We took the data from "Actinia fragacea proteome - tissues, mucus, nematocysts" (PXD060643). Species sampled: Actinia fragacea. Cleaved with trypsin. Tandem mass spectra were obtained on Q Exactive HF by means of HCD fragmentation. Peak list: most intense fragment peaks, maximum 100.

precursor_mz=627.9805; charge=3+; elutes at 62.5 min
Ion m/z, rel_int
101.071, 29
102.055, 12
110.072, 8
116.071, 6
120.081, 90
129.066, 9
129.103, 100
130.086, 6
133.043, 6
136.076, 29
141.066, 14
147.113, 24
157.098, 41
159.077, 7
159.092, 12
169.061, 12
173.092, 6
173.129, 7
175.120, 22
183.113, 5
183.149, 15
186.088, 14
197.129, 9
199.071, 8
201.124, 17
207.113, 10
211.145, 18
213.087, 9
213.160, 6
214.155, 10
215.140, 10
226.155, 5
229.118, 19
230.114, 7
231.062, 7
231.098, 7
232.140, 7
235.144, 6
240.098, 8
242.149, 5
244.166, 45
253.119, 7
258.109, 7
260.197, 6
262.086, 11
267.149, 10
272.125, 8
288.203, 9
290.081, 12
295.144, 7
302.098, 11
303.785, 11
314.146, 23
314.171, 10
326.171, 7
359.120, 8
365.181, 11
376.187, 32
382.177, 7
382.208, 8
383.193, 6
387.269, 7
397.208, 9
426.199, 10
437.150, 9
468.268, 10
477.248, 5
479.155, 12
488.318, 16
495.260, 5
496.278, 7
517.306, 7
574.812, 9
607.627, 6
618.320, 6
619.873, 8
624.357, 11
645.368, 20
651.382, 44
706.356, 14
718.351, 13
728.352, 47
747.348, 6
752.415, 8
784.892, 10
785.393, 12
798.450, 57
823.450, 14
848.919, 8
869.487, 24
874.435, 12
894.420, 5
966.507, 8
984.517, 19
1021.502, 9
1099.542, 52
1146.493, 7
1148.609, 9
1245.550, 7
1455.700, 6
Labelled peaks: {"y1": 147.113, "y2": 244.166, "y7": 747.348, "y8": 894.420, "y10": 1146.493, "y11": 1245.550, "y13": 1455.700, "y13++": 728.352, "y14++": 784.892, "y15++": 848.919, "b2": 186.088, "b3": 314.146, "y1-H2O": 129.103, "y1-NH3": 130.086, "y2-H2O": 226.155, "b2-NH3": 169.061, "imm Q": 101.071, "imm E": 102.055, "imm F": 120.081, "y14++ isotope": 785.393}
Likeliest peptide: ANQLPLVTEFSDETAPK and a sodium ion in place of a proton (+21.982 Da), position not fixed by the fragments
Confidence: probable
Lower-ranked matches: none in contention
Source protein: Protein disulfide-isomerase (LOC116295368, A0A6P8I2E5)
Position in protein: 227-243
Neutral mass: 1880.920 Da